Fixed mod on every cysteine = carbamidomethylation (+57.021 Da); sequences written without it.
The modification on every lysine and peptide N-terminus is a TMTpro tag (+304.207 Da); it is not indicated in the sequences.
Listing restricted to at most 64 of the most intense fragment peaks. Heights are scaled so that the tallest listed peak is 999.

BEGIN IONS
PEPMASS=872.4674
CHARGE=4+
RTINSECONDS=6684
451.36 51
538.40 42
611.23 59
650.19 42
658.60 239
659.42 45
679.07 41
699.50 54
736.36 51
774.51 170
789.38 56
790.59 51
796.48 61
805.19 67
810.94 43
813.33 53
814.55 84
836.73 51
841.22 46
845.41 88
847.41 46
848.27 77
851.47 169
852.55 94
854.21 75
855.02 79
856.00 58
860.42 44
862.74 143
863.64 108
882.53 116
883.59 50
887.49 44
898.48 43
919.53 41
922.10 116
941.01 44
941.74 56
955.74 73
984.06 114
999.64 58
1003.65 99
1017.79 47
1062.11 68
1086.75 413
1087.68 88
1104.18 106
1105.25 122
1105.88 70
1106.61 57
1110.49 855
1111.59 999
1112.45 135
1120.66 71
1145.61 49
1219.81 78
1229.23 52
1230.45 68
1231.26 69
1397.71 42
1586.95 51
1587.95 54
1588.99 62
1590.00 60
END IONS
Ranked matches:
1. WNLEAEKEDGEFDSKEESK (confident, 99%)
Modifications: only the fixed ones
Molecular formula: C129[13C]28H244N28[15N]8O51
Calculated mass: 3485.8308 Da
Error: +2.8 ppm
Bonds covered: 7 of 18
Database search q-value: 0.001
Source protein: BRCA1-associated RING domain protein 1 (BARD1, Q99728)
Location: 218-236
Organism: Homo sapiens
Stretches of unproven order: W1-E4, A5-E6, K7-D9, G10-D13, S14-K15
Fragment annotation:
* 451.36 = y1
* 538.40 = y2
* 658.60 = y6(2+)
* 796.48 = y4
* 814.55 = y13(3+)
* 845.41 = y9-NH3(2+) or y9-H2O(2+)
* 847.41 = b4
* 851.47 = y14-H2O(3+) or y14-NH3(3+)
* 862.74 = b9(2+)
* 984.06 = b17(3+)
* 1086.75 = b13(2+)

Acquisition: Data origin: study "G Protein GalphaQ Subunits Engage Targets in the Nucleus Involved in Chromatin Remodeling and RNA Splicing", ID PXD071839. Taxon: Homo sapiens. Sample conditions: strain: HEK293A; material: cells; extract: streptavidin pulldown of biotinylated proteins; multiplexed conditions: Galphaq(Q209L)-TurboID, Galphaq(wild type)-TurboID, TurboID-CaaX control. Protein digestion was performed with trypsin. Note that the data were acquired on Orbitrap Fusion with CID fragmentation. Fragment masses are of low resolution, good to about 0.5 m/z.